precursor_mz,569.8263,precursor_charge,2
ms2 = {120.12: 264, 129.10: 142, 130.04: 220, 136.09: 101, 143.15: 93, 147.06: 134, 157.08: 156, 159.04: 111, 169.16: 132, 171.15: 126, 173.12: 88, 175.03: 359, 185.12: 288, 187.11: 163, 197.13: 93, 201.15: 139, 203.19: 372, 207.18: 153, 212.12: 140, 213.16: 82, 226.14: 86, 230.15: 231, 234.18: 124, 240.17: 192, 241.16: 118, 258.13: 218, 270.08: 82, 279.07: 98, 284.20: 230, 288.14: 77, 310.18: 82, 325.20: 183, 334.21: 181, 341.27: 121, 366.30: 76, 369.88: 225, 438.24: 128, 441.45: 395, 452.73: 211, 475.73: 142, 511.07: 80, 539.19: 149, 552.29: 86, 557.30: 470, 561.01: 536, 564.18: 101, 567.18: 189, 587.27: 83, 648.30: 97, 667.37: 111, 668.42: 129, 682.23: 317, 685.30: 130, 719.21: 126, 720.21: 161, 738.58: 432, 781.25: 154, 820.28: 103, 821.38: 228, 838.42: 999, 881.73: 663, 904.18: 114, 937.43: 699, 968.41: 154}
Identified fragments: 129.10 [y1-H2O]; 147.06 [y1]; 230.15 [a2]; 234.18 [y2]; 240.17 [b2-H2O]; 258.13 [b2]; 441.45 [y8++]; 557.30 [y5]; 561.01 [p-H2O++]; 668.42 [y6-NH3]; 685.30 [y6]; 881.73 [y8]
Leading candidate: QEPVQPLLSK - 99%
Chemical formula: C51H87N13O16; Error: -1.2 ppm; Intensity explained: 26%; Bonds covered: 5 of 9; Source protein: Protein FAM110A (FAM110A, Q9BQ89); Residues: 64-73; Protein's organism: Homo sapiens; Order taken from the database: Q1-E2, P3-V4, P6-L8

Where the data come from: Species listed for the study: Homo sapiens and Human coronavirus OC43. Recorded for this sample: strain: HEK293; material: cells. The digesting enzyme was trypsin. Mass spectrometer: Orbitrap Fusion Lumos. Fragmentation method: HCD. Low-resolution MS/MS; allow 0.5 m/z on fragment masses.